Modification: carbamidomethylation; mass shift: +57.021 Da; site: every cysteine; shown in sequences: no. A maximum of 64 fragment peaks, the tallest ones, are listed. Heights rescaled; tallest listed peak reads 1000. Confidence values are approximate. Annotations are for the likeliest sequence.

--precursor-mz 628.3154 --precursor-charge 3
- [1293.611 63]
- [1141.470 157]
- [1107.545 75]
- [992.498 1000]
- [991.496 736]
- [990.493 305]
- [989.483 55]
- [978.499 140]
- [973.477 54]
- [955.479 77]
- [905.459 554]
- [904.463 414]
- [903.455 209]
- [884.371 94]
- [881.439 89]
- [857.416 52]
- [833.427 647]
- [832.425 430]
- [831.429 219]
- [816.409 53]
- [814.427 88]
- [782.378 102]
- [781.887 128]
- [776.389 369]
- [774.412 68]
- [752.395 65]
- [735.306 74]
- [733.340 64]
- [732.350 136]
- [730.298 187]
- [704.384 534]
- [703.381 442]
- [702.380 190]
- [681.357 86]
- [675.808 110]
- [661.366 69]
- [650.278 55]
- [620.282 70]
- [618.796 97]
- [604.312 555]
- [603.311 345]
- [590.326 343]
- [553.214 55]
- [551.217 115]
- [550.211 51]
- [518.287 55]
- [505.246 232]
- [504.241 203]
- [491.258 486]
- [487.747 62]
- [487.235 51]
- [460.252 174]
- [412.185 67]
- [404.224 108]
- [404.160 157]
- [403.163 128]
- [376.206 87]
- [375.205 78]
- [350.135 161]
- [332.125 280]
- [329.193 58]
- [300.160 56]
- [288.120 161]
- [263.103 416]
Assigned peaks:
329.193,y(3)-H2O
404.224,y(4)
491.258,y(5)
590.326,y(6)
661.366,y(7)
774.412,b(7)
776.389,y(8)
831.429,b(8)
978.499,b(9)
1107.545,b(10)
1293.611,b(12)
First choice: KVGQFVDGFEN[Deamidated]AVSGTAR, 90%
Mods: deamidation on N11
Chemical formula: C82H127N23O28
Protein match: DUF676 domain-containing protein (MXAN_2037, Q1DAQ6)
Location: 46-63
Observed mass: 1881.924 Da
Residues the ladder does not order: K1-D7, G15-R18

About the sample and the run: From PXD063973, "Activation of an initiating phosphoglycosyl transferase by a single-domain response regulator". This sample is of Myxococcus xanthus DK 1622 origin. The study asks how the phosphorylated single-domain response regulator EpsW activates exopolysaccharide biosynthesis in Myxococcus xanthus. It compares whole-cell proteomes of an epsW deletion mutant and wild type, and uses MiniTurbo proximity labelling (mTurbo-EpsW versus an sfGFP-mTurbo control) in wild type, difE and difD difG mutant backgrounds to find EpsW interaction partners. The sample: strain: DK1622 background; material: cells. Proteins were subjected to digestion with trypsin. Tandem mass spectra were obtained on Orbitrap Exploris 480 by means of HCD fragmentation.